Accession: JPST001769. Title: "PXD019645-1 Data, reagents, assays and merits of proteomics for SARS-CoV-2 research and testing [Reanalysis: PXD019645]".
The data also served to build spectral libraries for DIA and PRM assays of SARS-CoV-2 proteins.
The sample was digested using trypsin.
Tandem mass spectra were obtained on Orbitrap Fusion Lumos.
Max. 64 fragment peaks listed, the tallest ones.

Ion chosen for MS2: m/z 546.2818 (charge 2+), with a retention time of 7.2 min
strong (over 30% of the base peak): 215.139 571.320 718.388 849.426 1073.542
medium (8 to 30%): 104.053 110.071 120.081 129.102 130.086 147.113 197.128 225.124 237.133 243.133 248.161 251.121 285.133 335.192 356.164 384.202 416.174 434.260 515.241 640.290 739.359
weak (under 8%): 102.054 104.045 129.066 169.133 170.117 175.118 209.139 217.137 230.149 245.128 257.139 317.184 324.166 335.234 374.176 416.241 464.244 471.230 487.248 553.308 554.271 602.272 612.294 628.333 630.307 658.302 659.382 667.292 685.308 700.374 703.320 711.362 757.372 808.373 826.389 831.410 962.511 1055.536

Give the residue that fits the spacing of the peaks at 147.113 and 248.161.
Observed 101.048, residue mass 101.048, matched to threonine (T).

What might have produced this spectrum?
EIMFHVSTK (99%)

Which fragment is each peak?
- 849.426: y7
- 215.139: a2
- 718.388: y6
- 571.320: y5
- 335.192: y3
- 434.260: y4
- 416.174: internal MFH
- 243.133: b2
- 104.053: imm M
- 640.290: b5-18
- 515.241: internal MFHV
- 147.113: y1
- 110.071: imm H
- 120.081: imm F
- 384.202: internal FHV
- 129.102: y1-18
- 130.086: y1-17
- 237.133: internal HV
- 225.124: b2-18
- 356.164: b3-18
- 248.161: y2
- 285.133: internal FH
- 739.359: b6-18
- 962.511: y8
- 826.389: b7-18
- 209.139: internal HV-28
- 757.372: b6
- 102.054: a1
- 700.374: y6-18
- 374.176: b3
- 831.410: y7-18
- 257.139: internal FH-28
- 230.149: y2-18
- 630.307: a5
- 553.308: y5-18
- 324.166: internal HVS
- 317.184: y3-18
- 658.302: b5

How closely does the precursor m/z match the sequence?
The calculated value is m/z 546.2813, and the resulting error is +0.9 ppm.

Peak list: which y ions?
y1, y2, y3, y4, y5, y6, y7 and y8.

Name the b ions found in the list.
b2, b3, b5 and b6.